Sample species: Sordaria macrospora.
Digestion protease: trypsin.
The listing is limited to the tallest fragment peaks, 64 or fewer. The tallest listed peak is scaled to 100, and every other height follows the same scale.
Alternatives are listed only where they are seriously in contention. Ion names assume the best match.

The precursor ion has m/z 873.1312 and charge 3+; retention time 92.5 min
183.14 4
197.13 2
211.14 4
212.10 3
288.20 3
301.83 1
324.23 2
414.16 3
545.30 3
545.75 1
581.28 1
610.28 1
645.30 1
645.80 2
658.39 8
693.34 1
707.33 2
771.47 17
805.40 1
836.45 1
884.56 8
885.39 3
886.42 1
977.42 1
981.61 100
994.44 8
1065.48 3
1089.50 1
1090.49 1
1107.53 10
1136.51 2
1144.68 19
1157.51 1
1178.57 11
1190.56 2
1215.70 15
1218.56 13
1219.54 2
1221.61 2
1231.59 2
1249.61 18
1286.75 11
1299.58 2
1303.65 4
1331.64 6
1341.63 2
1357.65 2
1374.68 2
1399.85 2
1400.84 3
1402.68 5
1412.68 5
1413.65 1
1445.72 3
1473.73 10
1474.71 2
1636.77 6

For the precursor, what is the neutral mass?
Result 2616.372 Da; calc: (m/z − 1.00728) × 3.

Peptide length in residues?
Its length is 22 residues.

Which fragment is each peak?
- 197.13: a2
- 211.14: internal IP
- 212.10: internal PN
- 288.20: y2
- 324.23: internal PIL
- 414.16: internal PNSD
- 545.30: y4
- 658.39: y5
- 771.47: y6
- 884.56: y7
- 886.42: b8-NH3
- 981.61: y8
- 1089.50: b9
- 1144.68: y9
- 1190.56: a10
- 1215.70: y10
- 1218.56: b10
- 1286.75: y11
- 1303.65: a11
- 1331.64: b11
- 1374.68: a12
- 1399.85: y12
- 1402.68: b12
- 1445.72: a13
- 1473.73: b13
- 1636.77: b14

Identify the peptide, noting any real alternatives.
[Gln->pyro-Glu]-QIPNSDKHWEIAAYPILLQELR [confident, 99%]

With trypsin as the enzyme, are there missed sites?
1 altogether: after K7.